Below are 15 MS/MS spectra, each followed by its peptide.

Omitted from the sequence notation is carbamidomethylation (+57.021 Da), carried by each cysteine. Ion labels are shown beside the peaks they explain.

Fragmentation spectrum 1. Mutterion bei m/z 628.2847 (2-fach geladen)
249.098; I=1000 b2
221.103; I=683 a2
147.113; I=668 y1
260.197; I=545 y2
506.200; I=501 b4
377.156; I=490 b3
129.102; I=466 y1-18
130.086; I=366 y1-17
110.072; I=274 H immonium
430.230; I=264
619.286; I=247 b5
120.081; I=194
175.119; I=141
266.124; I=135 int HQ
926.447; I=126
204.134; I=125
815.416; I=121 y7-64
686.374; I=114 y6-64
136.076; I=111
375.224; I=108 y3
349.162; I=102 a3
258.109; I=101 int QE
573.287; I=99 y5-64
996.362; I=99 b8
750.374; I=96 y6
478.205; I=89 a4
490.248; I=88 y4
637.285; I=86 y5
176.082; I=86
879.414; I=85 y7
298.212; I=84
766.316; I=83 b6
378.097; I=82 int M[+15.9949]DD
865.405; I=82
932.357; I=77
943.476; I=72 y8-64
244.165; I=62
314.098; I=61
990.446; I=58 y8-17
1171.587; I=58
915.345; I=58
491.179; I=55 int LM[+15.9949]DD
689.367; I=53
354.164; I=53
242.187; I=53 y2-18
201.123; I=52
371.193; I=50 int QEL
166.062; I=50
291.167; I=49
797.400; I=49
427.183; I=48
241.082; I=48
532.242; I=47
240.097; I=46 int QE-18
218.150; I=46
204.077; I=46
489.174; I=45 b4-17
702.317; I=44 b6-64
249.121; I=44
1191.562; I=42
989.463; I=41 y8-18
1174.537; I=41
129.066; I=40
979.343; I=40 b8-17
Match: [-17.0265]-QHQELM[+15.9949]DDIK [firm, 99%]
Neutral mass: 1254.555 Da

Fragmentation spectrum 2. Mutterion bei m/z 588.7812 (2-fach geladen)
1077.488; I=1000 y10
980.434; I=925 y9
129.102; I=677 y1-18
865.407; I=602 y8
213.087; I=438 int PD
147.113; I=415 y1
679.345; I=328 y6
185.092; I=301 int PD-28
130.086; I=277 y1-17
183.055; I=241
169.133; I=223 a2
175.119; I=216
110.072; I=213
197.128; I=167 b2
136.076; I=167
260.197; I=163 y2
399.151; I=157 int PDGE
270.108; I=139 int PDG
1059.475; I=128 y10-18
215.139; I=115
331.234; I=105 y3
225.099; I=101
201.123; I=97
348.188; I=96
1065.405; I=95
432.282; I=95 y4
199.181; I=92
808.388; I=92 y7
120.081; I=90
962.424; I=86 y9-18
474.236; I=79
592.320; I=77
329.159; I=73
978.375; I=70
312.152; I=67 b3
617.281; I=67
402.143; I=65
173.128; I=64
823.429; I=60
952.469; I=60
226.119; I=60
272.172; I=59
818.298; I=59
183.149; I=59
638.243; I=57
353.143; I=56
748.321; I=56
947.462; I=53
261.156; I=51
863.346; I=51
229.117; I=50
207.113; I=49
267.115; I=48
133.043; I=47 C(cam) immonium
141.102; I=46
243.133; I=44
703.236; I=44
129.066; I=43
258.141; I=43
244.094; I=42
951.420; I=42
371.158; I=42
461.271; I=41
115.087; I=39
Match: VPDGESCTALK [firm, 99%]
Neutral mass: 1175.548 Da

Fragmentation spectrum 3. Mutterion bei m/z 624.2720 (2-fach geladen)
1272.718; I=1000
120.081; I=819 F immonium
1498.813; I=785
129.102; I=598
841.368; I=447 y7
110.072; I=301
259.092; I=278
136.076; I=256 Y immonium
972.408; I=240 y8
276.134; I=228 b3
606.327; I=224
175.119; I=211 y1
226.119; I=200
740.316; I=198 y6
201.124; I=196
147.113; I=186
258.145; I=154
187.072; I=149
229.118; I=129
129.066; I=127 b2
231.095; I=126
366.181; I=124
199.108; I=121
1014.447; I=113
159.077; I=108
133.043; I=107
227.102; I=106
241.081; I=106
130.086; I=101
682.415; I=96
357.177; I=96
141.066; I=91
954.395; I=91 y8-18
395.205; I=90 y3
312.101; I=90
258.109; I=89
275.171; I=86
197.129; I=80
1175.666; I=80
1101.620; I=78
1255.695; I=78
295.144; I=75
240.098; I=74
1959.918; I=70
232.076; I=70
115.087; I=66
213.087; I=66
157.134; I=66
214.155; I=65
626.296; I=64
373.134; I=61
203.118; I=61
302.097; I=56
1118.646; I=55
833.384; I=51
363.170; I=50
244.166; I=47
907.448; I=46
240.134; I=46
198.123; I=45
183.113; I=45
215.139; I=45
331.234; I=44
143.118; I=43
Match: AGFMTDTEYGR [firm, 99%]
Neutral mass: 1246.529 Da

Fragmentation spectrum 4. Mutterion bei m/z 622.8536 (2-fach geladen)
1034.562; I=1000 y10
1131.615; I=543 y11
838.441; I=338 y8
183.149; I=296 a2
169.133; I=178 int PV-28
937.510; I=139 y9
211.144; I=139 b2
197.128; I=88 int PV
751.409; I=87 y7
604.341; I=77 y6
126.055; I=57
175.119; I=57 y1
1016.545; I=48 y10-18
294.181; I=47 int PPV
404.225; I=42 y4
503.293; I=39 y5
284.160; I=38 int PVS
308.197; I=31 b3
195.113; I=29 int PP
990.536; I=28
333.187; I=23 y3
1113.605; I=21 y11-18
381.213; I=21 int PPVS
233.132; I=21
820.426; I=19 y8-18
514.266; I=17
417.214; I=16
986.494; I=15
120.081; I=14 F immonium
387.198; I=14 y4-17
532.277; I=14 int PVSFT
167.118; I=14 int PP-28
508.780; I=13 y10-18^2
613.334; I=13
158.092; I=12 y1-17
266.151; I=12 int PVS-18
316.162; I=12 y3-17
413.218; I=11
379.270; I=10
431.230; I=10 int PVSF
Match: LPPVSFTVAGTR [firm, 99%]
Neutral mass: 1243.693 Da

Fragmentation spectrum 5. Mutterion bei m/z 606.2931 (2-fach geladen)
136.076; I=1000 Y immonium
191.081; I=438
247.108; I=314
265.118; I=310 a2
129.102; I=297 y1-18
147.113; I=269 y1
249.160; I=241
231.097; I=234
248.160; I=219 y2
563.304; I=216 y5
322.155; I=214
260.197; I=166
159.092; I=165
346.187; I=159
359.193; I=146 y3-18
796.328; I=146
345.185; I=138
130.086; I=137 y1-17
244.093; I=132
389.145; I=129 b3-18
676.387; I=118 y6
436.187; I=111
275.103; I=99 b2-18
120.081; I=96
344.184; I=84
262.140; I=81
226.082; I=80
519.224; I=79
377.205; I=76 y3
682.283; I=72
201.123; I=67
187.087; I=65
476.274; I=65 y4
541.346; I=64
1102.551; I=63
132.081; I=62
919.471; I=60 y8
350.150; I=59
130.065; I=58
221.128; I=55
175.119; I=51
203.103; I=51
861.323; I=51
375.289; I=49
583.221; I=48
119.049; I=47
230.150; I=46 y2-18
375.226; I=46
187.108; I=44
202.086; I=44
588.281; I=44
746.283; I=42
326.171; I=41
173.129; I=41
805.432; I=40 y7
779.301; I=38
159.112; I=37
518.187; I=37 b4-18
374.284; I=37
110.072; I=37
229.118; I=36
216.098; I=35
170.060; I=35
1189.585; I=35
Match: EYNELSVETK [firm, 99%]
Neutral mass: 1210.572 Da

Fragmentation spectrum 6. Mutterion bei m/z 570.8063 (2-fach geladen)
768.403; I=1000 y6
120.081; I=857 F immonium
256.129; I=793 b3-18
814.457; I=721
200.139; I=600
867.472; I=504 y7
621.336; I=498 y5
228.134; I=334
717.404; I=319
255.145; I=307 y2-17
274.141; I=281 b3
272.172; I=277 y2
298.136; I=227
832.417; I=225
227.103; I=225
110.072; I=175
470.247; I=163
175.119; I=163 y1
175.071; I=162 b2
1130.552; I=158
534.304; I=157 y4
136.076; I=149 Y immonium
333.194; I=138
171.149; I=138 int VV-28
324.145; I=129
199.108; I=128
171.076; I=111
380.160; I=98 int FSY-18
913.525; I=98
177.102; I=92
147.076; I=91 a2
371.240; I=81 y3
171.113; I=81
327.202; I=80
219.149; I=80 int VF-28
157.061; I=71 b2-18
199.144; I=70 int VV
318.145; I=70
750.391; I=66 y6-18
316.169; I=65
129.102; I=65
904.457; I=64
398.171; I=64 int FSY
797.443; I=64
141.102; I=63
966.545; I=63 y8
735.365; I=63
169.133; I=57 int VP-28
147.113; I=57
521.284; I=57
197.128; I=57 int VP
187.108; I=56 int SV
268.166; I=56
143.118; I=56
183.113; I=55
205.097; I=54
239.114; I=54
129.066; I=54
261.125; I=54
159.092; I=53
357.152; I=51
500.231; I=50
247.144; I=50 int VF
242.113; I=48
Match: SSVVFSYVPR [firm, 99%]
Neutral mass: 1139.598 Da

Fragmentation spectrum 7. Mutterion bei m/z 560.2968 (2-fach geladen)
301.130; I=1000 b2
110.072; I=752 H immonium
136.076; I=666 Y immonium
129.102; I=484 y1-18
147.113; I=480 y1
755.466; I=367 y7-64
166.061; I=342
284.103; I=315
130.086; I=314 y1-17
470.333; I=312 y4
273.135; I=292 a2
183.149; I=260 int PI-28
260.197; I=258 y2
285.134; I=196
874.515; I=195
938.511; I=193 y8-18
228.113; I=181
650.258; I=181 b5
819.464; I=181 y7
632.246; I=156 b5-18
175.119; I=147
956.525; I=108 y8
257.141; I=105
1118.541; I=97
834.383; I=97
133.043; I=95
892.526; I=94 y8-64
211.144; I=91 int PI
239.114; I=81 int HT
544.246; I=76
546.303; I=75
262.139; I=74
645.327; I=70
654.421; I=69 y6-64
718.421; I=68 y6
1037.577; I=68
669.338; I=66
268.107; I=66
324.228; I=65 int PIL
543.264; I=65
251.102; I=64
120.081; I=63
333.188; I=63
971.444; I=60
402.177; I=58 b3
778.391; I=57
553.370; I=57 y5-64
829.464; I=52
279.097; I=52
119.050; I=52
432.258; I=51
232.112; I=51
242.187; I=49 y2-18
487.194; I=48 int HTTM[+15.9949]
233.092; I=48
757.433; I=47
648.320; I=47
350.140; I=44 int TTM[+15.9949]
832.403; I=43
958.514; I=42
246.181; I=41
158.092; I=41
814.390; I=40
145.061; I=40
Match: YHTTM[+15.9949]PILK [firm, 99%]
Neutral mass: 1118.579 Da

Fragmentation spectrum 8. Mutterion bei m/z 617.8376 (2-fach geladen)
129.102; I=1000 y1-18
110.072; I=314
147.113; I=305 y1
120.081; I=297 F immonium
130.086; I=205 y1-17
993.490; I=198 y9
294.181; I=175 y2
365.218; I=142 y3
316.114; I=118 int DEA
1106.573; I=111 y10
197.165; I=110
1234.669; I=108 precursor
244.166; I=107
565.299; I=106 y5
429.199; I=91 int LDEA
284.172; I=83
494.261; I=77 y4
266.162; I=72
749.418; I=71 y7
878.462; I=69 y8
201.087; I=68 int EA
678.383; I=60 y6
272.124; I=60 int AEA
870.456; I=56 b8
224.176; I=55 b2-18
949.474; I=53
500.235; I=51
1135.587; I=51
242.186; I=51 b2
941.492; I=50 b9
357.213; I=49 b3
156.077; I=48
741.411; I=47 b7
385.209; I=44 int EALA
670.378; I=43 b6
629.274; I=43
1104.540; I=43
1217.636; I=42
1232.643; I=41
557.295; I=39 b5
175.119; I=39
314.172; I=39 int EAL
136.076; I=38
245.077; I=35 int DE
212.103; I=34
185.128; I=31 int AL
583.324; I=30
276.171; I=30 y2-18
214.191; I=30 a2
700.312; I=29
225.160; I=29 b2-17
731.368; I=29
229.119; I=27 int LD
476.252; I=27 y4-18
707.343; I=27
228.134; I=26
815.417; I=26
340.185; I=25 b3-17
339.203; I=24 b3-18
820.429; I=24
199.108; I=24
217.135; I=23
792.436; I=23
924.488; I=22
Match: KLDEALAEAFK [firm, 99%]
Neutral mass: 1233.661 Da

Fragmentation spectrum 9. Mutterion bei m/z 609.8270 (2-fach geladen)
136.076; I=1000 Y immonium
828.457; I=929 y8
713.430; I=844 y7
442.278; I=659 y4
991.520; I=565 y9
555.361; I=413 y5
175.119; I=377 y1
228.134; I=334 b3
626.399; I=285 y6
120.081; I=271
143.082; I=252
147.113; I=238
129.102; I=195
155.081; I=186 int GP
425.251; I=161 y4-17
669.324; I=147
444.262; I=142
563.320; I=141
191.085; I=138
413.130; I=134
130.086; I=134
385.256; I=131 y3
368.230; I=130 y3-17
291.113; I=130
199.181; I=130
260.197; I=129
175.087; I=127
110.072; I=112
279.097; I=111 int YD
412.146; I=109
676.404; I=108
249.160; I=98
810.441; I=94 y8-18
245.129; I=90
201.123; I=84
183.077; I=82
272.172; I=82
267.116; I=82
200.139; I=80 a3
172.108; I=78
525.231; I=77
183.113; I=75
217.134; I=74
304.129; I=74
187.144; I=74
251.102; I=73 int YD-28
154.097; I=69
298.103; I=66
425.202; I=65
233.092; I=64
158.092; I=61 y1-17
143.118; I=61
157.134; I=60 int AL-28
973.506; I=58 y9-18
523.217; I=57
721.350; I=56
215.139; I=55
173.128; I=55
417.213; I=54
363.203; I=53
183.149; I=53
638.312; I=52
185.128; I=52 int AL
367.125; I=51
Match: GGLYDSALGPLR [firm, 99%]
Neutral mass: 1217.639 Da

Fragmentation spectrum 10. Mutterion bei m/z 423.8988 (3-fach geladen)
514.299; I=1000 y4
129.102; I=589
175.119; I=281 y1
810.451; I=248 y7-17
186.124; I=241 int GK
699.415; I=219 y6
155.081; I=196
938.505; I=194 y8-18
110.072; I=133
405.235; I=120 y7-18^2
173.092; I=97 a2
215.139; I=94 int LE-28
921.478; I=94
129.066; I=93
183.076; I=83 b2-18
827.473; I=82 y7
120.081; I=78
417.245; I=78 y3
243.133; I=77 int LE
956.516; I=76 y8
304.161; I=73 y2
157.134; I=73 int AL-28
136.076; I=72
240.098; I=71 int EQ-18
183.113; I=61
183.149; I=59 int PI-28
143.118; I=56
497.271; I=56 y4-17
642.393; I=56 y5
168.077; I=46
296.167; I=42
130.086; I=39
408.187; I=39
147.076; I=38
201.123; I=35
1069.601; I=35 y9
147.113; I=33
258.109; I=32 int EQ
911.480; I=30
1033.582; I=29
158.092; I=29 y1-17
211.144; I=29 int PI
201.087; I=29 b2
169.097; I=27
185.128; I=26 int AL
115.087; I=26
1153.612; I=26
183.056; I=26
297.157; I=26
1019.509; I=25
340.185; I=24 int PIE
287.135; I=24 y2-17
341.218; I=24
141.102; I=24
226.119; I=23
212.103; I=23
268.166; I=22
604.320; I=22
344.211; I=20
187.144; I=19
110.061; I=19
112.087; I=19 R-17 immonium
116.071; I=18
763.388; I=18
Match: EALEQGKPIER [firm, 99%]
Neutral mass: 1268.675 Da

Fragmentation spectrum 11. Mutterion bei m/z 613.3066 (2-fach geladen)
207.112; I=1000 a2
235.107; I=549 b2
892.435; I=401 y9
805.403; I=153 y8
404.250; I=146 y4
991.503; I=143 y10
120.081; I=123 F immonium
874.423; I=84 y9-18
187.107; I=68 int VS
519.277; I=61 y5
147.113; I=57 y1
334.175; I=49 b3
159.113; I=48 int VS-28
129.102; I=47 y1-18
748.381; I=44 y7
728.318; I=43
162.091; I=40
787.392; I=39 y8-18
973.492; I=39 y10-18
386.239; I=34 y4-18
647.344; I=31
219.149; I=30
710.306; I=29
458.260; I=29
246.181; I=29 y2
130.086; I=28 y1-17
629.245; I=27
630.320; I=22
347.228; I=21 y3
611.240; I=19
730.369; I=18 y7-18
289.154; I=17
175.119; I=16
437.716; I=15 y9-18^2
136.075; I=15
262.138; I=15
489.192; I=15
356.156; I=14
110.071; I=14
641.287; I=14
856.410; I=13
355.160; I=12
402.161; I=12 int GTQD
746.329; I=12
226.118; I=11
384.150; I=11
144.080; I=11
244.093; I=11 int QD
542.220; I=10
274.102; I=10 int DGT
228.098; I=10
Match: SFVSGTQDGTVK [firm, 99%]
Neutral mass: 1224.599 Da

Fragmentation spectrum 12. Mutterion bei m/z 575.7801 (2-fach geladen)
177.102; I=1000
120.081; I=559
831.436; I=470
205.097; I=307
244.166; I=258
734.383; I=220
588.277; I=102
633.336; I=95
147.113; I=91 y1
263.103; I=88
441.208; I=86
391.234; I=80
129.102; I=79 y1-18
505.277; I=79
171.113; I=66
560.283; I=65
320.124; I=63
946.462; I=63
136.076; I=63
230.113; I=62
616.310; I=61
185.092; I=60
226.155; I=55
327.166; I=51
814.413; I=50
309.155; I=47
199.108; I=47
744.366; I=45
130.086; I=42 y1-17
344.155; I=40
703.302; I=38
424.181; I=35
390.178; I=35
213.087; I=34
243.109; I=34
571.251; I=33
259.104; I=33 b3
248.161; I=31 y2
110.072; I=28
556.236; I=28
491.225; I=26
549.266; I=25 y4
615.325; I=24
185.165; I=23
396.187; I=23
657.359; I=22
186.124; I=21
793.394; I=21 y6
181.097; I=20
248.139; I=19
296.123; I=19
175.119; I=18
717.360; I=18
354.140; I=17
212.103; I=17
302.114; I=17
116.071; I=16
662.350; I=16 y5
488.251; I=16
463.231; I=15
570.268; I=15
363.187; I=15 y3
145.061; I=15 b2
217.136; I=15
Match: SGNVMIWDTK [good, 90%]
Neutral mass: 1149.546 Da

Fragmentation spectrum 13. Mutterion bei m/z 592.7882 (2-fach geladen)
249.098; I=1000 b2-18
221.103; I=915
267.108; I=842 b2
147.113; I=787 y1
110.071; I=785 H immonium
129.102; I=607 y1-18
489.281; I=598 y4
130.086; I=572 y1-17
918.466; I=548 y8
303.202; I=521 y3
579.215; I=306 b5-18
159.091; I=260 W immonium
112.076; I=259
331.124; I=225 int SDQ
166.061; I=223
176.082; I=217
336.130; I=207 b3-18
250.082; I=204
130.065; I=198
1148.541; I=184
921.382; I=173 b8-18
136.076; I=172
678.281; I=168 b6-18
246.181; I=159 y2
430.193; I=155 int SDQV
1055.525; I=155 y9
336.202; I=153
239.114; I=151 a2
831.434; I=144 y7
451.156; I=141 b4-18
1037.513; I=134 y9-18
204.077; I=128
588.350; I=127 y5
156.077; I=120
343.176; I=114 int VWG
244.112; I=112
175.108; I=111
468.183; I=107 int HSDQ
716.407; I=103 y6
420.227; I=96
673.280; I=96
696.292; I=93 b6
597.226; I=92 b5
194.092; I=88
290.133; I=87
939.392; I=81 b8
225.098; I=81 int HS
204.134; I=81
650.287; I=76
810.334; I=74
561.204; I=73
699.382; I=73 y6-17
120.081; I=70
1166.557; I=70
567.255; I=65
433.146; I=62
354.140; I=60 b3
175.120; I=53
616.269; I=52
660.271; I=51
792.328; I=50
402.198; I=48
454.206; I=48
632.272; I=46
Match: EHSDQVWGVK [firm, 99%]
Neutral mass: 1183.562 Da

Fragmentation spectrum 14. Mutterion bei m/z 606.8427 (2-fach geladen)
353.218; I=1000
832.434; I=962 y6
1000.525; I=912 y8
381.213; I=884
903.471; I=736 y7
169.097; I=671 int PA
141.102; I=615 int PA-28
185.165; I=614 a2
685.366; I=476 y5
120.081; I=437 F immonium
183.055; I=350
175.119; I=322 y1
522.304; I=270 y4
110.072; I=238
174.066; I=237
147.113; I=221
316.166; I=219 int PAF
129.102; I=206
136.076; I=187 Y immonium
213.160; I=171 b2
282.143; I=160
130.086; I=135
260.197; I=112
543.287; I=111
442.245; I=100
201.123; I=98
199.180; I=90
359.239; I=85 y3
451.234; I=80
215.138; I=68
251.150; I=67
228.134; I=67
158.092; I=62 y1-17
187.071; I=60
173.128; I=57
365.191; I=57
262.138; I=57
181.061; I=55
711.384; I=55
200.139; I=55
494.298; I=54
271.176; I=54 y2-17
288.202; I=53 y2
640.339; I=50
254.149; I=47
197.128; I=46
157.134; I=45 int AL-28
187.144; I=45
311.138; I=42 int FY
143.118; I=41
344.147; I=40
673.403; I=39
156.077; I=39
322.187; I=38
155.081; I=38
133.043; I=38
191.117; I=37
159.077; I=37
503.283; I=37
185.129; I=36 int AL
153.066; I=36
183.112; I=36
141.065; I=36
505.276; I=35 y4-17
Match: VLPAFYYALR [firm, 99%]
Neutral mass: 1211.671 Da

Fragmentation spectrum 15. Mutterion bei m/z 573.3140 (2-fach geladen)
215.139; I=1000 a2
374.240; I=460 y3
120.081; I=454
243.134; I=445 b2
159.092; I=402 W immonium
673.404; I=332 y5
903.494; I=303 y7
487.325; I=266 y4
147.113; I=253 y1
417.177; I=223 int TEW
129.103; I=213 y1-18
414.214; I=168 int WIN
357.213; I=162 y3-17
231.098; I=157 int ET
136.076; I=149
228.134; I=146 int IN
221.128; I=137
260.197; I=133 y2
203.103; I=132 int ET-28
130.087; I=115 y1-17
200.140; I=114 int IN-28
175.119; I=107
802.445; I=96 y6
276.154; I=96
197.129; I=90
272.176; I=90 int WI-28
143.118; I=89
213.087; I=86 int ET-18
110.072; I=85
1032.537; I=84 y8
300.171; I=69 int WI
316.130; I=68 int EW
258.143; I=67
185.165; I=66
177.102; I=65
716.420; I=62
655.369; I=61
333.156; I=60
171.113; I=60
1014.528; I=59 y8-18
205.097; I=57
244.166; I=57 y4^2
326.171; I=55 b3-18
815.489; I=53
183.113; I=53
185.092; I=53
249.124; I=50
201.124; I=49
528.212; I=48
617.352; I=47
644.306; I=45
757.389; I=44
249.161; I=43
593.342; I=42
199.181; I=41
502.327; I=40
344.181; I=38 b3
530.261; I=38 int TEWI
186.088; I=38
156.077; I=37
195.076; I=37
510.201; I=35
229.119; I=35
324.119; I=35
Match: LETEWINLK [firm, 99%]
Neutral mass: 1144.613 Da

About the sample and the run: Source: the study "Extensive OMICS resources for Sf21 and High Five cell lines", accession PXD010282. Species listed for the study: Spodoptera frugiperda and Trichoplusia ni. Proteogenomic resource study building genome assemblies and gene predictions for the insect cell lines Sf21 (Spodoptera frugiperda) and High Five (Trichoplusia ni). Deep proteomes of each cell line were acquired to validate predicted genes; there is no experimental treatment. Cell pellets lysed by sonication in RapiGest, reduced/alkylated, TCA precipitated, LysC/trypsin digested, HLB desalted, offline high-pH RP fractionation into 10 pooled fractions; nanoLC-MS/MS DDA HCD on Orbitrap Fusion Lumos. Proteins were digested with trypsin. Charge deconvolution was applied to those fragments whose charge was readable.